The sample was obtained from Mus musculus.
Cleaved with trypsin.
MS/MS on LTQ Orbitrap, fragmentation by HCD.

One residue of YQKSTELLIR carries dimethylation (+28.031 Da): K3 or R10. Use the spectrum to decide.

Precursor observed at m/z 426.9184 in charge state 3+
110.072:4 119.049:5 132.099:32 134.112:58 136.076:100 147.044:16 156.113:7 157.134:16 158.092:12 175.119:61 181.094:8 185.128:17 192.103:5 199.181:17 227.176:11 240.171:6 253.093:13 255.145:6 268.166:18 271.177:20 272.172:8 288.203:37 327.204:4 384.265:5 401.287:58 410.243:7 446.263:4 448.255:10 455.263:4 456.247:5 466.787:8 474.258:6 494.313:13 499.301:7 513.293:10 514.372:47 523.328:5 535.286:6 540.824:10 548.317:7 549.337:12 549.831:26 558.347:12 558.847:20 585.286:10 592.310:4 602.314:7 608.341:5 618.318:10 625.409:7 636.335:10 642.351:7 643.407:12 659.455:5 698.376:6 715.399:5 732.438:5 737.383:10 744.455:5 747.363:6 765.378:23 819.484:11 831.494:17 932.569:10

Position of the modification: K3. Written out: YQK(me2)STELLIR. When tested against y1+ at 175.119, y3+ at 401.287 and y4+ at 514.372, the placement at K3 holds and the placement at R10 does not.

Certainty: 0.90
Annotated peaks: 136.076 = immonium Y; 158.092 = y1-NH3+; 175.119 = y1+; 199.181 = int(LL-CO); 227.176 = int(LL); 271.177 = y2-NH3+; 288.203 = y2+; 384.265 = y3-NH3+; 401.287 = y3+; 448.255 = b3+; 474.258 = int(K(me2)STE); 494.313 = y8++; 514.372 = y4+; 535.286 = b4+; 549.337 = y9-H2O++; 549.831 = y9-NH3++; 558.347 = y9++; 608.341 = a5+; 625.409 = y5-H2O+; 636.335 = b5+; 643.407 = y5+; 737.383 = a6+; 744.455 = y6+; 747.363 = b6-H2O+; 765.378 = b6+; 831.494 = y7+